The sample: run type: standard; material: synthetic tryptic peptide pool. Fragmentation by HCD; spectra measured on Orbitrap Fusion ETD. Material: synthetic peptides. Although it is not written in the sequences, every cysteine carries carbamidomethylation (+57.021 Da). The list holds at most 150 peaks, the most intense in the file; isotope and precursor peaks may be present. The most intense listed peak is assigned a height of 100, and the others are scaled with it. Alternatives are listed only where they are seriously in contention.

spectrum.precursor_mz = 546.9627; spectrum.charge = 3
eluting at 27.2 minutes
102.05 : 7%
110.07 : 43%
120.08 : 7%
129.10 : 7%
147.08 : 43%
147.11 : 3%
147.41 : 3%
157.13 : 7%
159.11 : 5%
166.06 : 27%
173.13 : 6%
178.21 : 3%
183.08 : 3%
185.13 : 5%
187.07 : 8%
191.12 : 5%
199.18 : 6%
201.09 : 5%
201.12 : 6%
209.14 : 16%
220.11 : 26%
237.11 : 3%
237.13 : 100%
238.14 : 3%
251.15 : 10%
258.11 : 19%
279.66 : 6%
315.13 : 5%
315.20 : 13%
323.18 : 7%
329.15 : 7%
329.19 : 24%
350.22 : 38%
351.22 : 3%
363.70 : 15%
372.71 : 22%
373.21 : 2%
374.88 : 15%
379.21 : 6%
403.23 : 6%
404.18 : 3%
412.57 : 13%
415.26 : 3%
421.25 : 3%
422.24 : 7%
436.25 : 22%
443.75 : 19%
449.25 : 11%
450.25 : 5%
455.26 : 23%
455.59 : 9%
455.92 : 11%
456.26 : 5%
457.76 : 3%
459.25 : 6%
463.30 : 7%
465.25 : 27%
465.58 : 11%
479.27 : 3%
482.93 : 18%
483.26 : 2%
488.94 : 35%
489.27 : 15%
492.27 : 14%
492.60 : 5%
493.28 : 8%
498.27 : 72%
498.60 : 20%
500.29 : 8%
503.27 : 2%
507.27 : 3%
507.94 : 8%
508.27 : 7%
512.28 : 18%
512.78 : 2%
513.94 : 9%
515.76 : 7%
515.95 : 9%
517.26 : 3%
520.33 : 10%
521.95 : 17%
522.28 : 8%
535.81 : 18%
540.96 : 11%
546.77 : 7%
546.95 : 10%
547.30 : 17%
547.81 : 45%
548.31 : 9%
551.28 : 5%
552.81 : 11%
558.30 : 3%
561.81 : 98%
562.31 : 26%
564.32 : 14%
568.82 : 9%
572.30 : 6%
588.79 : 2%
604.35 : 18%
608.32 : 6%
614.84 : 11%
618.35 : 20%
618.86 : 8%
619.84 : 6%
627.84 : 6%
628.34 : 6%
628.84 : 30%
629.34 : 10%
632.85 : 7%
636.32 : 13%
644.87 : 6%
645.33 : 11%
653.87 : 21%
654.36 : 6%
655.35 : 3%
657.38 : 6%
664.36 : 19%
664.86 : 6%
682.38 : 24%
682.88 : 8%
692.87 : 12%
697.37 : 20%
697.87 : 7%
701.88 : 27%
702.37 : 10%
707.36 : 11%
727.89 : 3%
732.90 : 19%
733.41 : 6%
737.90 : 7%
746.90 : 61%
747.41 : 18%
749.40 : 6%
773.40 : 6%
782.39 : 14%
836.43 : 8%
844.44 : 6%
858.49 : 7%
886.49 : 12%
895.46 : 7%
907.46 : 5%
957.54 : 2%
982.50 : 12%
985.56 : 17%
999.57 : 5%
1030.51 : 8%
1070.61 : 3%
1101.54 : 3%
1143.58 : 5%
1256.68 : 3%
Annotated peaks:
147.08,y2 +AG
404.18,y5 +AGE
517.26,y6 +L
895.46,y10
982.50,y11 +S
588.79,y13++ +GH
645.33,y14++ +I
701.88,y15++ +L
513.94,y16+++ +H
237.13,b2 +VH
350.22,b3 +L
463.30,b4 +I
520.33,b5 +G
657.38,b6 +H
329.19,b6++
372.71,b7++ +S
457.76,b9++ +LG
985.56,b10 +A
493.28,b10++
561.81,b11++ +H
618.35,b12++ +L
653.87,b13++ +A
682.38,b14++ +G
746.90,b15++ +E
258.11,y3-H2O
315.13,y4-H2O
1101.54,y12-H2O
551.28,y12-H2O++
692.87,y15-H2O++
363.70,b7-H2O++
552.81,b11-H2O++
644.87,b13-H2O++
737.90,b15-H2O++
209.14,a2
540.96,precursor-H2O+++
157.13,int. LA-CO
173.13,int. SL-CO
183.08,int. EA-H2O
185.13,int. LA
187.07,int. GE
201.09,int. EA
201.12,int. SL
251.15,int. HL
329.15,int. AGEA
379.21,int. LGAH
421.25,int. HLIG
102.05,imm E
110.07,imm H
238.14,b2 M+1
351.22,b3 M+1
373.21,b7++ M+1
562.31,b11++ M+1
618.86,b12++ M+1
682.88,b14++ M+1
702.37,y15++ M+1
747.41,b15++ M+1
Shortlist:
- VHLIGHSLGAHLAGEAG [99%]
Chemical formula: C72H115N23O21
Calculated mass: 1637.8638 Da
Precursor mass error: +1.5 ppm
Share of listed intensity explained: 46%
Backbone bonds with an ion: 14 of 16
Neutral mass: 1637.866 Da
Cleavage: one end was not made by the enzyme